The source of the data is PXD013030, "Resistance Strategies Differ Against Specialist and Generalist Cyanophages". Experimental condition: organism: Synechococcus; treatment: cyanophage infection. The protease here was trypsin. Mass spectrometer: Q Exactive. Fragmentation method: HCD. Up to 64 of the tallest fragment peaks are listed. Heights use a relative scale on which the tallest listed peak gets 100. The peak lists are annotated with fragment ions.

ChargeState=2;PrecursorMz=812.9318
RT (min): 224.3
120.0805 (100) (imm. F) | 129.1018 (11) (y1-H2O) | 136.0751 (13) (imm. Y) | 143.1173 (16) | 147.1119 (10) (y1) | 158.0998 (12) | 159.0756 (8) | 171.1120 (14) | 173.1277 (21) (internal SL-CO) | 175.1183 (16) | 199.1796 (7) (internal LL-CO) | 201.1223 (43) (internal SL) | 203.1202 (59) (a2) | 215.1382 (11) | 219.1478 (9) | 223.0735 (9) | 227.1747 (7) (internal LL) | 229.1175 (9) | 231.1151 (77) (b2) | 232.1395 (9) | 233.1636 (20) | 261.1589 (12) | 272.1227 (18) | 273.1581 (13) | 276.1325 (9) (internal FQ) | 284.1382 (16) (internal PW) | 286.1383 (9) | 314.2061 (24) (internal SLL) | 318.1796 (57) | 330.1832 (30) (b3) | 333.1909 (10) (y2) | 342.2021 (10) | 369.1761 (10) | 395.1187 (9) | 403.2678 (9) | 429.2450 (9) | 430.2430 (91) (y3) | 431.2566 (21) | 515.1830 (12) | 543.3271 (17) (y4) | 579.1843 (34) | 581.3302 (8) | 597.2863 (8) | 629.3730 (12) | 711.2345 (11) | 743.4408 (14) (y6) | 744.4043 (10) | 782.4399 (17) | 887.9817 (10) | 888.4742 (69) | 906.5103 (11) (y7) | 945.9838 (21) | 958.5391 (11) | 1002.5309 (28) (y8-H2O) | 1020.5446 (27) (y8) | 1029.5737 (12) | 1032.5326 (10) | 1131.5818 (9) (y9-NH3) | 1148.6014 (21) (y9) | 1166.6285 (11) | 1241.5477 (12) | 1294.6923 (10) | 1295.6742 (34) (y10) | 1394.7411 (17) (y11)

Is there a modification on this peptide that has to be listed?
No modifications to list.

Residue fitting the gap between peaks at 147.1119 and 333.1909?
They sit 186.0790 apart, and that matches tryptophan (W) (residue mass 186.0793).

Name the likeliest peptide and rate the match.
#1 MVVFQNYSLLPWK (99%)

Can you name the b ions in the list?
b2 and b3.